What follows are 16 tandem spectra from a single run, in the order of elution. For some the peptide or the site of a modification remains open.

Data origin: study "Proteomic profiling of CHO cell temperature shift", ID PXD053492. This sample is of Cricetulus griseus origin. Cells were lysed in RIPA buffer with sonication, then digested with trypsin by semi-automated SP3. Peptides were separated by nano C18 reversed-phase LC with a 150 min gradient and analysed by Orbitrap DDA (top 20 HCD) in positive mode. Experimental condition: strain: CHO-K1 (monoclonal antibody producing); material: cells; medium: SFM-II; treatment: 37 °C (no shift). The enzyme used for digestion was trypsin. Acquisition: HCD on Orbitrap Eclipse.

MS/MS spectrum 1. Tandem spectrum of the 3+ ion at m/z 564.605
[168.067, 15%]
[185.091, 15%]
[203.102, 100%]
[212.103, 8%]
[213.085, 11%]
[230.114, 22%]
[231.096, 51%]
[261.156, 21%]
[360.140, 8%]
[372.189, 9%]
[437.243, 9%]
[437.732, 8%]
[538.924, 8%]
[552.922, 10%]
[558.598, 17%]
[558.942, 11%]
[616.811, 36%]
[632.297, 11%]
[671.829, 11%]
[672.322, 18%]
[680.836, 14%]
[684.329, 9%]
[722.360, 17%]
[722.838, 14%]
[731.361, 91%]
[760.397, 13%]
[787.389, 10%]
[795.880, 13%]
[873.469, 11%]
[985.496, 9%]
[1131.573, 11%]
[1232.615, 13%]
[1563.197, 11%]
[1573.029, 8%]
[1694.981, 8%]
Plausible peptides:
  TETQTEELKQNENK, 0.99
PTMs: none; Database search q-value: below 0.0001; Species: Cricetulus griseus
Ions assigned: a2+ 203.102, y12++ 731.361, b2+ 231.096, y10++ 616.811, internal TQ 230.114, y2+ 261.156, y11-NH3++ 672.322, y12-H2O++ 722.360, prec-H2O+++ 558.598, y12-NH3++ 722.838, y11++ 680.836, y13++ 795.880, y10+ 1232.615, y6+ 760.397, prec-NH3+++ 558.942, y7+ 873.469, b2-H2O+ 213.085, y11-H2O++ 671.829, y5+ 632.297, y9+ 1131.573, y7++ 437.243, y3-H2O+ 372.189, y8-NH3+ 985.496, internal TQ-H2O 212.103, internal TEE 360.140

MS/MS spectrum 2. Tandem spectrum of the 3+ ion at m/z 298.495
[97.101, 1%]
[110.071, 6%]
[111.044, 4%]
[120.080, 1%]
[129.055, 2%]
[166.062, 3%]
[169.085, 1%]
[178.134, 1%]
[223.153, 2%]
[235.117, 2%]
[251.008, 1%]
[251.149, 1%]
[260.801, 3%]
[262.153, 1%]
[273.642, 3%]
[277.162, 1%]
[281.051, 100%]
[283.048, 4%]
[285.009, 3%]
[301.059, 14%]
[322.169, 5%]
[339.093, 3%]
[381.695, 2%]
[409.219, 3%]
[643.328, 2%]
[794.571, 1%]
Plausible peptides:
  LHPHFSR, 0.99
PTMs: none; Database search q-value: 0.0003
Ions assigned: Imm-H 110.071, y5++ 322.169, y3+ 409.219, y4++ 273.642, y6+++ 260.801, y6-H2O++ 381.695, y5+ 643.328, a2+ 223.153, y2+ 262.153, b2+ 251.149, Imm-F 120.080

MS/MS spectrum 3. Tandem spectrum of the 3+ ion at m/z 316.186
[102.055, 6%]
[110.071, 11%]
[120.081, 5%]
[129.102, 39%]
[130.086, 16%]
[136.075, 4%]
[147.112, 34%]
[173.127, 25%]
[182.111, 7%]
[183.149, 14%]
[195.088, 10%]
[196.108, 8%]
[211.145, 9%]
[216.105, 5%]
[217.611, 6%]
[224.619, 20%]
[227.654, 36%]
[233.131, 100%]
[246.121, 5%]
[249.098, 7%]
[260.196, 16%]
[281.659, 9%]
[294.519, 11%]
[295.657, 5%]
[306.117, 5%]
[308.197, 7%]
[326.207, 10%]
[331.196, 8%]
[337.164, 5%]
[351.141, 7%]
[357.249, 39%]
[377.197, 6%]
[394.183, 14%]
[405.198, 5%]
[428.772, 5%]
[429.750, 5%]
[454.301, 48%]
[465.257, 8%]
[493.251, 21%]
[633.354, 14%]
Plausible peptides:
  AQHGVPPLK, 0.99
PTMs: none; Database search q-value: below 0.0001
Ions assigned: y4+ 454.301, y1-H2O+ 129.102, y3+ 357.249, y4++ 227.654, y1+ 147.112, b5+ 493.251, y2+ 260.196, y1-NH3+ 130.086, b4+ 394.183, internal PL-CO 183.149, Imm-H 110.071, internal HG 195.088, internal PL 211.145, a5+ 465.257, internal PPL 308.197, y8-NH3++ 429.750, b6++ 295.657, b3+ 337.164

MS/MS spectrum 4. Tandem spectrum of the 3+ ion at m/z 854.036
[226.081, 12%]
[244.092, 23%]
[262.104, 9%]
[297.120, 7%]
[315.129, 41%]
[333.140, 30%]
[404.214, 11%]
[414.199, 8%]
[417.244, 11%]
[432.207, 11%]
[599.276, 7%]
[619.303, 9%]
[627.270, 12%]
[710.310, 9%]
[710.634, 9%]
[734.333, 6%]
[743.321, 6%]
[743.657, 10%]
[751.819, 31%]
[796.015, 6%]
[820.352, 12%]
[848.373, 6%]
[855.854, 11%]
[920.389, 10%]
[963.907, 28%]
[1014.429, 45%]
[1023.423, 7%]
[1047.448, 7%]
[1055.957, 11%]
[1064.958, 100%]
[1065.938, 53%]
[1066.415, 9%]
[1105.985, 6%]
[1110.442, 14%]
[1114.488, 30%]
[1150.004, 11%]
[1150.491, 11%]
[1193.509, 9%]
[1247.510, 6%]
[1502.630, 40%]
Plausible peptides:
  SSSAVTTSEAHPSAHSSSDDSDLER, 0.99
PTMs: none; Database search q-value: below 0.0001
Ions assigned: y20++ 1064.958, y19++ 1014.429, b4-H2O+ 315.129, y14+ 1502.630, y14++ 751.819, b4+ 333.140, y21++ 1114.488, y18++ 963.907, b3-H2O+ 244.092, y10+ 1110.442, y15++ 820.352, y22++ 1150.004, b5+ 432.207, y20-H2O++ 1055.957, a5+ 404.214, y3+ 417.244, y17++ 920.389, b3+ 262.104, y5+ 619.303, b24++ 1193.509, b5-H2O+ 414.199, y9+ 1023.423, y6+ 734.333, y21-NH3++ 1105.985, y23+++ 796.015, y11+ 1247.510

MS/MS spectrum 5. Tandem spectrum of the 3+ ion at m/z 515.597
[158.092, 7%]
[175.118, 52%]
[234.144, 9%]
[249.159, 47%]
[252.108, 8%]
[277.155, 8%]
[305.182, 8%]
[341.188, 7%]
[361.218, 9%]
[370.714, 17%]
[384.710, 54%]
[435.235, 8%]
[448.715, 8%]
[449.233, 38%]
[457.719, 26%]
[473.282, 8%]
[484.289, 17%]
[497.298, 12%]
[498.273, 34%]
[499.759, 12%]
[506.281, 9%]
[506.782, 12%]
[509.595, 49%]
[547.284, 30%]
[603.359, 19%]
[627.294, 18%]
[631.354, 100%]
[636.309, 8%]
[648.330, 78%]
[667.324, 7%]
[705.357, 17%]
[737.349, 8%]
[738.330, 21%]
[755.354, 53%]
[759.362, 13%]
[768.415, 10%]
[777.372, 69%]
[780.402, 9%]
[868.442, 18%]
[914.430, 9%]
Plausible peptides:
  RVEVFHETGESVR, 0.99
PTMs: none; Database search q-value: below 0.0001; Species: Cricetulus griseus
Ions assigned: b5+ 631.354, y6+ 648.330, y7+ 777.372, b6++ 384.710, y1+ 175.118, prec-H2O+++ 509.595, b7++ 449.233, y5+ 547.284, y8++ 457.719, a5+ 603.359, b11-H2O++ 627.294, b4+ 484.289, y7-H2O+ 759.362, b8++ 499.759, b6+ 768.415, y3+ 361.218, y8+ 914.430, y8-H2O++ 448.715, b11++ 636.309, y1-NH3+ 158.092

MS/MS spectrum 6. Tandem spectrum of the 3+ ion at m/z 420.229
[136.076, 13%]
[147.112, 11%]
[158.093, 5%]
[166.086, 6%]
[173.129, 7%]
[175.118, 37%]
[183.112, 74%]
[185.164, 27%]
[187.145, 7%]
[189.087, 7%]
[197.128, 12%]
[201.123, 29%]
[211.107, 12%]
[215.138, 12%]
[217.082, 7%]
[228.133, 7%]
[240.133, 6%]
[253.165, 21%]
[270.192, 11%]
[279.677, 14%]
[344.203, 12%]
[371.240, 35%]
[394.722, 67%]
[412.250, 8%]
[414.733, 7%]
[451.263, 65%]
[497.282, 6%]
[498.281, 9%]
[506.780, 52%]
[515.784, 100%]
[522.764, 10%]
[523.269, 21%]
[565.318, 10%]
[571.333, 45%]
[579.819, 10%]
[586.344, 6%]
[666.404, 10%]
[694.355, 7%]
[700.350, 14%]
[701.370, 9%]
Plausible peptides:
  EVELTEINRR, 0.99
PTMs: none; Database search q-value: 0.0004
Ions assigned: y8++ 515.784, y6++ 394.722, y7++ 451.263, y8-H2O++ 506.780, y1+ 175.118, a2+ 201.123, y4++ 279.677, internal LT-H2O 197.128, b2-H2O+ 211.107, internal LT 215.138, y9++ 565.318, internal LT-CO 187.145, internal IN 228.133, y1-NH3+ 158.093

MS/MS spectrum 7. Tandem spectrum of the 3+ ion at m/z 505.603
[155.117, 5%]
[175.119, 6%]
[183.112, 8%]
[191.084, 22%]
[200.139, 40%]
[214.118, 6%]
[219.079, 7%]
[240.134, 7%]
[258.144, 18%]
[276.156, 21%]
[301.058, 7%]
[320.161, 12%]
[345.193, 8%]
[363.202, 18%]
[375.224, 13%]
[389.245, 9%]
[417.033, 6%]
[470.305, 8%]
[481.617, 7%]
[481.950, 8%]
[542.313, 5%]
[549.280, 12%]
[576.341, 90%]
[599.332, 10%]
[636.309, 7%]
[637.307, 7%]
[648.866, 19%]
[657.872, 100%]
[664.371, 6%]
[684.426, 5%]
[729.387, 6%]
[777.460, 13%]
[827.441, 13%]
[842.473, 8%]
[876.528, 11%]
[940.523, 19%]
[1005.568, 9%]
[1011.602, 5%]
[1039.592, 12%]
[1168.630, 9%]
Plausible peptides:
  SMVNLQIQKDNPK, 0.90
PTMs: none; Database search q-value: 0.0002
Ions assigned: a2+ 191.084, y11++ 648.866, y10++ 599.332, y7+ 842.473, b2+ 219.079, y6+ 729.387, y9++ 542.313

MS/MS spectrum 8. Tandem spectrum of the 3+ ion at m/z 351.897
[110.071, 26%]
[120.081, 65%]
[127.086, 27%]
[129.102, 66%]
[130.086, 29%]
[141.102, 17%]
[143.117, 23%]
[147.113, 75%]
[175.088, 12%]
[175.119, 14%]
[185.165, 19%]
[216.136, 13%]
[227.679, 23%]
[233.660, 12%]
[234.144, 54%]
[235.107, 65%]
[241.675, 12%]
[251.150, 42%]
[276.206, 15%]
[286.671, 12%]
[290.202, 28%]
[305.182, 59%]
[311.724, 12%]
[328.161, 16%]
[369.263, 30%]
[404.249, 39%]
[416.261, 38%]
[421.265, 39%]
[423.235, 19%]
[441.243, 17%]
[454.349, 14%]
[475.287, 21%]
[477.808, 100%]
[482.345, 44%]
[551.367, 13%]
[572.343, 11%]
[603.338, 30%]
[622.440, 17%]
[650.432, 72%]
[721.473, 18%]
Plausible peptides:
  VLRLPAVASK, 0.99
PTMs: none; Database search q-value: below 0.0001
Ions assigned: y9++ 477.808, y1+ 147.113, b6+ 650.432, y1-H2O+ 129.102, y3+ 305.182, y2+ 234.144, b4+ 482.345, y4+ 404.249, y8++ 421.265, b3+ 369.263, y1-NH3+ 130.086, b5++ 290.202, y5+ 475.287, a2+ 185.165, a6+ 622.440, a4+ 454.349, y2-H2O+ 216.136, y6++ 286.671, b4++ 241.675, y6+ 572.343

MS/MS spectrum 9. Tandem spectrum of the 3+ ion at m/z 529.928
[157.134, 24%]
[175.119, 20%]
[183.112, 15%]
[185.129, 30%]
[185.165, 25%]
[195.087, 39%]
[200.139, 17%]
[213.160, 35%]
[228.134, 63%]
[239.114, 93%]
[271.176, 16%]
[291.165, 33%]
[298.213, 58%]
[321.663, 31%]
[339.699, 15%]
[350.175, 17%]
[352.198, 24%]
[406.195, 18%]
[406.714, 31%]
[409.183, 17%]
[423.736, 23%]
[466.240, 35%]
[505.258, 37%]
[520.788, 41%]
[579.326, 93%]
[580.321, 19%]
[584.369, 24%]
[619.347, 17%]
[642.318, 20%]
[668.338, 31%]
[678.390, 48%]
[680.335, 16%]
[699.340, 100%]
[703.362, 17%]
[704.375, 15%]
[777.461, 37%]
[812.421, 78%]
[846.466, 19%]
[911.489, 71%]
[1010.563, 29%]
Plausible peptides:
  GPSEISAGLVC(+57.02)DINR, 0.90
PTMs: carbamidomethylation on C11; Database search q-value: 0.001
Ions assigned: b8+ 699.340, b9+ 812.421, b10+ 911.489, b5-H2O+ 466.240, b7+ 642.318, y1+ 175.119

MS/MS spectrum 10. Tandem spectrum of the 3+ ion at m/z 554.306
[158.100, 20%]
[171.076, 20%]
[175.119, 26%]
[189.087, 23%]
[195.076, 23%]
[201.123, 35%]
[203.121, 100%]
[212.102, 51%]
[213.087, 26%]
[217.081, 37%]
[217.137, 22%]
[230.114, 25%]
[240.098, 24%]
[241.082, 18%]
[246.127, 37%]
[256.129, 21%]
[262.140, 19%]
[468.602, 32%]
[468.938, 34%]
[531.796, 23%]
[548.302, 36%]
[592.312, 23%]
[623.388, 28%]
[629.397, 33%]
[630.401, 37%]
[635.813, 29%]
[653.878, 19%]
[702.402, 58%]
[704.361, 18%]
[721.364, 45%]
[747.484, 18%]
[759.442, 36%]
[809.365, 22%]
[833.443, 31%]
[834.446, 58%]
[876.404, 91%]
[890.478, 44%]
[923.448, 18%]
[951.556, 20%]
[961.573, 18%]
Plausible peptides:
  QEPNLQVDHLNLLK, 0.60
Ions assigned: y12++ 702.402, prec-H2O+++ 548.302, y12+++ isotope 468.938, y12+++ 468.602, b11-H2O++ 635.813, a2+ 230.114, b2-H2O+ 240.098, y9-NH3++ 531.796, y8+ 951.556, y11++ 653.878, b2-NH3+ 241.082

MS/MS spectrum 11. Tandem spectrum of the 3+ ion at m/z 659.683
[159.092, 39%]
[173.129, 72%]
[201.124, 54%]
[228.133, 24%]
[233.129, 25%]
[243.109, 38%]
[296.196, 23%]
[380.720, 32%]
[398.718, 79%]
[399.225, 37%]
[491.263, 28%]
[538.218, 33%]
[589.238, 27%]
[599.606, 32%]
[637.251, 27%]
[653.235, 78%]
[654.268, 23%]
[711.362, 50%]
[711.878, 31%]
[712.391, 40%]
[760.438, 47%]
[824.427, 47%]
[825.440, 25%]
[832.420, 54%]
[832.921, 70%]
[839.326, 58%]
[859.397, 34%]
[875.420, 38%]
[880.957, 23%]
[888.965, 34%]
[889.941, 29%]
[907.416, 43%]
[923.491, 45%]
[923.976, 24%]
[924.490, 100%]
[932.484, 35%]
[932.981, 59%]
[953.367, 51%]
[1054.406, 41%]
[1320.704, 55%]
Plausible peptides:
  ISINQTPGNKPDFGFTIK, 0.90
PTMs: none; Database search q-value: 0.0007
Ions assigned: y8+ 924.490, a2+ 173.129, y15++ isotope 832.921, y17++ isotope 932.981, y12+ 1320.704, b2+ 201.124, y15++ 832.420, y13++ 711.362, y17-H2O++ 923.491, y6+ 712.391, y17++ 932.484, y16++ 888.965, y17-NH3++ 923.976, b3-H2O+ 296.196

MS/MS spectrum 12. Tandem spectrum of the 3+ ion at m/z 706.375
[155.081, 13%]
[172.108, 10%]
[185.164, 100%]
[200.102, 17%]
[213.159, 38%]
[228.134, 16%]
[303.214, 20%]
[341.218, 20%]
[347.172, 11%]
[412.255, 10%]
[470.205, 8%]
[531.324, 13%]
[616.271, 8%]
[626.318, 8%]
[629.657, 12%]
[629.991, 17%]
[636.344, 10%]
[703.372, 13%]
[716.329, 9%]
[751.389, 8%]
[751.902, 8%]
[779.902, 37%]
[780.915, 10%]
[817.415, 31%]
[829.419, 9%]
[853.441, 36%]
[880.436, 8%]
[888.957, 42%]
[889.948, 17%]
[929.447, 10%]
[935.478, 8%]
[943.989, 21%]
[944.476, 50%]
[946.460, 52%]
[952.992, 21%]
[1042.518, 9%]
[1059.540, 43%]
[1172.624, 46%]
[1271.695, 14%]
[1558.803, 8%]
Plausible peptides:
  IVQAFGTEVLLENGDIDRK, 0.99
PTMs: none; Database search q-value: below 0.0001; Species: Cricetulus griseus
Ions assigned: a2+ 185.164, y8+ 946.460, y17-NH3++ 944.476, y10+ 1172.624, y9+ 1059.540, y16++ 888.957, b2+ 213.159, y14++ 779.902, y15++ 853.441, y7+ 817.415, y17++ 952.992, y17-H2O++ 943.989, y2+ 303.214, b3+ 341.218, internal QA 200.102, internal VQ 228.134, y11+ 1271.695, y6+ 703.372, y4+ 531.324, internal QAF 347.172, y11++ 636.344, b4+ 412.255, internal QA-CO 172.108, y9-NH3+ 1042.518, y13++ 751.389, y14+ 1558.803, y16-NH3++ 880.436

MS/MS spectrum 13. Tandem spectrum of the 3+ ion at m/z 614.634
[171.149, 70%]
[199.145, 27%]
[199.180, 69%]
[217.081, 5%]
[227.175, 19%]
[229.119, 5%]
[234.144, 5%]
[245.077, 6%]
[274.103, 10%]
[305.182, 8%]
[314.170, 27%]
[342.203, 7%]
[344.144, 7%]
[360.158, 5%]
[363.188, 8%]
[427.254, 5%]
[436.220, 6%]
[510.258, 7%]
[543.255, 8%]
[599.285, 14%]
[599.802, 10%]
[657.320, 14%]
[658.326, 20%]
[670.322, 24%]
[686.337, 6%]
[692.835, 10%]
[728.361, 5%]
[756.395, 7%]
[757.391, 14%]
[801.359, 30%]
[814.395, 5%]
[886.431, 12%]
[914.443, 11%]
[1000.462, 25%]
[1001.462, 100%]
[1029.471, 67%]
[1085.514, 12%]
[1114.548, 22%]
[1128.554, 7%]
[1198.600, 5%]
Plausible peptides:
  TDGLAWLGDVQTHSWR, 0.90
PTMs: none; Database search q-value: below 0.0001
Ions assigned: b7+ 757.391, y9+ 1085.514, y11++ 692.835, y10++ 599.802, b3+ 274.103, y9++ 543.255, y5+ 686.337, b2+ 217.081, y10+ 1198.600, y12++ 728.361
Looks chimeric with: LLDEVFFSEK (2+, m/z 613.82): b2+ 227.175, b3+ 342.203, y3+ 363.188, y4+ 510.258, y5+ 657.320, y6+ 756.395, y8+ 1000.462

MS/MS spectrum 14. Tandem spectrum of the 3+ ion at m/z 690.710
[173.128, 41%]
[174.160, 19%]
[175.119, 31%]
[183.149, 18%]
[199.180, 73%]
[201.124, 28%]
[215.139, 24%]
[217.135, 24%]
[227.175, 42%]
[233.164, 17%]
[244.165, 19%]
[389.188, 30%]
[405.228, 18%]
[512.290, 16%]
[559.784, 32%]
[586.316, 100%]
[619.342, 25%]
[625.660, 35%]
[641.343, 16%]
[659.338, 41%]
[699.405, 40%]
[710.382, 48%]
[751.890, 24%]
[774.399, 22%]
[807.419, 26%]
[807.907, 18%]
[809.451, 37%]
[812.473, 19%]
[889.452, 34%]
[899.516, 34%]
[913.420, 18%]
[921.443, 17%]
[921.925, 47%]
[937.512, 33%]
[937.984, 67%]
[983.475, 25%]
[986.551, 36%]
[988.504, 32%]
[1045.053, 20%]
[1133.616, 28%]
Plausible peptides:
  GAGKAPLDVQFSSLLPGDAVK, 0.90
PTMs: none; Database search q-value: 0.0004
Ions assigned: y6+ 586.316, b8+ 710.382, y7+ 699.405, b9+ 809.451, y10+ 986.551, y9+ 899.516, b10+ 937.512, y11+ 1133.616, b9++ 405.228

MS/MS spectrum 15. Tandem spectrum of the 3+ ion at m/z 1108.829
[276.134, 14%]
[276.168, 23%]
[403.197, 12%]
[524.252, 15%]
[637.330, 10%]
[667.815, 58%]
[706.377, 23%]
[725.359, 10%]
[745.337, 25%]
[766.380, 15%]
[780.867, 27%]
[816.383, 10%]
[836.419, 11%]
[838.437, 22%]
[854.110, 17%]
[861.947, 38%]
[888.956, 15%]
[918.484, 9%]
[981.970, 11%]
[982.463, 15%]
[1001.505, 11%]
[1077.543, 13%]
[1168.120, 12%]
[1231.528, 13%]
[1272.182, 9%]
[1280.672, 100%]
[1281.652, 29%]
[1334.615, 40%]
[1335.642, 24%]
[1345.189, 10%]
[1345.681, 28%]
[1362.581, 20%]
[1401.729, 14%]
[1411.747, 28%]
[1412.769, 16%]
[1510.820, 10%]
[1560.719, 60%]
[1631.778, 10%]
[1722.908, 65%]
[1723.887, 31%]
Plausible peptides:
  ASDGGLAAGNSAMQMPSFAPEPC(+57.02)TDNSDTLIAK, 0.60
Ions assigned: y14+ 1560.719, y12++ 667.815, y12+ 1334.615, y14++ 780.867, b15+ 1362.581, y18++ isotope 982.463, b14+ 1231.528, y10+ 1077.543, internal PSFA 403.197, y18++ 981.970, y15++ 816.383, y15+ 1631.778

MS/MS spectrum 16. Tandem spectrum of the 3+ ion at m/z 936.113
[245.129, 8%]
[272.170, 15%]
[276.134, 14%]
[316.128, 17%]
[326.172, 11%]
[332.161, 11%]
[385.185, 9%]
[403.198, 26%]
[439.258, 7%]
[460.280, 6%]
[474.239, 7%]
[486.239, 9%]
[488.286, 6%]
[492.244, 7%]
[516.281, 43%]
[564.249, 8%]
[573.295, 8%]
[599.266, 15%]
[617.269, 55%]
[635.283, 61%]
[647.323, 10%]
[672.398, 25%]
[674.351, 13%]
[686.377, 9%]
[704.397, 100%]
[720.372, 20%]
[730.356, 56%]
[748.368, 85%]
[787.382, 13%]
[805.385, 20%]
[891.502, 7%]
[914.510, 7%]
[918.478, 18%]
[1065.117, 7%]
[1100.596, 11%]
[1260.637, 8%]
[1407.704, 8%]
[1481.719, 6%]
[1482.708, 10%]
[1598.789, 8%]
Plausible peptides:
  WELQDDKEQNLFC(+57.02)WEIPVEIKS, 0.90
PTMs: carbamidomethylation on C13; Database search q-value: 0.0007; Species: Cricetulus griseus
Ions assigned: b10-NH3++ 635.283, y6+ 672.398, b2+ 316.128, y9+ 1100.596, y10+ 1260.637, y11+ 1407.704, y8+ 914.510